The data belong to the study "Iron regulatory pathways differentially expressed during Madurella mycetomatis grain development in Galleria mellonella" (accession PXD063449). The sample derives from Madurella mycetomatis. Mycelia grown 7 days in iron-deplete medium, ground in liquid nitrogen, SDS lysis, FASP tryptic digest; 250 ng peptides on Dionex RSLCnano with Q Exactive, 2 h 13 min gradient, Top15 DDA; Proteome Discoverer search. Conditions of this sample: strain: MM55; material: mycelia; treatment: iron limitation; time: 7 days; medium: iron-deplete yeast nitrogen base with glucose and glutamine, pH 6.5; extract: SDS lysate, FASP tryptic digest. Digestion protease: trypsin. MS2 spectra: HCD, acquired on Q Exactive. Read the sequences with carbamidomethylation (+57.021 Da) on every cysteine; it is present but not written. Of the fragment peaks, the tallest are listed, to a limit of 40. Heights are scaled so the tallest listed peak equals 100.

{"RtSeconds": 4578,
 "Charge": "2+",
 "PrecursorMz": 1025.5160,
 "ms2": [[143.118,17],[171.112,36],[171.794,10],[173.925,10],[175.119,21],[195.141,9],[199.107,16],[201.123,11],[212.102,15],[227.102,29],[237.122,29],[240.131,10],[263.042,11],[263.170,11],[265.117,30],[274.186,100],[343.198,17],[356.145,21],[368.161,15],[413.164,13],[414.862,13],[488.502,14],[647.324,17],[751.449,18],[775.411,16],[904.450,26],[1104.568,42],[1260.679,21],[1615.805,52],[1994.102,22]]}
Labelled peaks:
- a2, 143.118
- b2, 171.112
- y1, 175.119
- internal TP, 199.107
- internal SL, 201.123
- internal PE, 227.102
- internal YT-CO, 237.122
- internal YT, 265.117
- y2, 274.186
- internal PEE, 356.145
- internal PEEG, 413.164
- y7, 775.411
- y8, 904.450
- y10, 1104.568
- y15, 1615.805
Top candidate: AVYTPEEGVSLEMLAADVR, fairly high, 90%
Precursor error: +4.2 ppm
Matched intensity: 68%
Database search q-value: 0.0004
Source protein: ATP-dependent 6-phosphofructokinase (MMYC01_206526, A0A175VSN8)
Residues: 660-678
Residues whose order the peaks leave open: A1-V2, Y3-T4, P5-V9, S10-L11, M13-D17